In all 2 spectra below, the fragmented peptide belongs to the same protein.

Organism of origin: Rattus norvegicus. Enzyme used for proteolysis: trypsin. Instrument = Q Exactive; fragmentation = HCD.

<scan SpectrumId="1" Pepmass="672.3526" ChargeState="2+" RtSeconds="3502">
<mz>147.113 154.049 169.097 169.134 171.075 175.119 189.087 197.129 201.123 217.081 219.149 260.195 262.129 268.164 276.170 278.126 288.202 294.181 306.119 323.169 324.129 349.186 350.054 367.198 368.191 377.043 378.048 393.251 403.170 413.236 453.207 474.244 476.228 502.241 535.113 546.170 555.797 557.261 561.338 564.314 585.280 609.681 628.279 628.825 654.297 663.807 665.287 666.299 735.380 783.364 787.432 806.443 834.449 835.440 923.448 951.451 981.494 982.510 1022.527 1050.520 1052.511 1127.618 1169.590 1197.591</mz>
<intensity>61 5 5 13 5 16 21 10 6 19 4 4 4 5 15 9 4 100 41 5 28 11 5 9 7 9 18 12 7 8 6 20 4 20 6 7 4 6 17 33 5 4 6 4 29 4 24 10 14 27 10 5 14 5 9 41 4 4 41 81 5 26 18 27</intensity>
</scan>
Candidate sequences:
* SEPSRPEPAVFK [firm]
Assigned peaks:
- y1, 147.113
- y2, 294.181
- y3, 393.251
- y5, 561.338
- y7, 787.432
- y10, 1127.618
- y10^2+, 564.314
- b2, 217.081
- b5, 557.261
- b7, 783.364
- b9, 951.451
- b9^2+, 476.228
- b10, 1050.520
- b11, 1197.591
- y2-H2O, 276.170
- y10-NH3^2+, 555.797
- a2, 189.087
- a10, 1022.527
- a11, 1169.590
- PA internal, 169.097
- PAV internal, 268.164

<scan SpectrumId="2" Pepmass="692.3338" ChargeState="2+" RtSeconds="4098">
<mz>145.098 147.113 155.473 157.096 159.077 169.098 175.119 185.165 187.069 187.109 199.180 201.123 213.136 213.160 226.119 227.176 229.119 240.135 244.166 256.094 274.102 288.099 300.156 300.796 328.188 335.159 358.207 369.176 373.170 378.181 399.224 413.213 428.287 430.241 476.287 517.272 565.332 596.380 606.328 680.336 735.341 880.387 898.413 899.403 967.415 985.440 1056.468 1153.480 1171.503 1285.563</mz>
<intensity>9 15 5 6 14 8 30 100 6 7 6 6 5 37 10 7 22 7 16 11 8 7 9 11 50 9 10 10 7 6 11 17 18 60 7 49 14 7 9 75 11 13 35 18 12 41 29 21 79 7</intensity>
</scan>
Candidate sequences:
* VLDASW[Dioxidation]YSPGTR [good]
Assigned peaks:
- y1, 175.119
- y4, 430.241
- y5, 517.272
- y6, 680.336
- y7, 898.413
- y8, 985.440
- y9, 1056.468
- y10, 1171.503
- b2, 213.160
- b3, 328.188
- b4, 399.224
- y4-NH3, 413.213
- y7-H2O, 880.387
- a2, 185.165
- AS internal, 159.077
- LD-CO internal, 201.123
- LD internal, 229.119
- DAS-H2O internal, 256.094
- DAS internal, 274.102
- LDA internal, 300.156

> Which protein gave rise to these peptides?
Thiosulfate sulfurtransferase (Tst, P24329).

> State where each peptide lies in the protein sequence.
VLDASWYSPGTR (31-42), SEPSRPEPAVFK (143-154).

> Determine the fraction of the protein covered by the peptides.
A total of 24 of 297 residues (8%).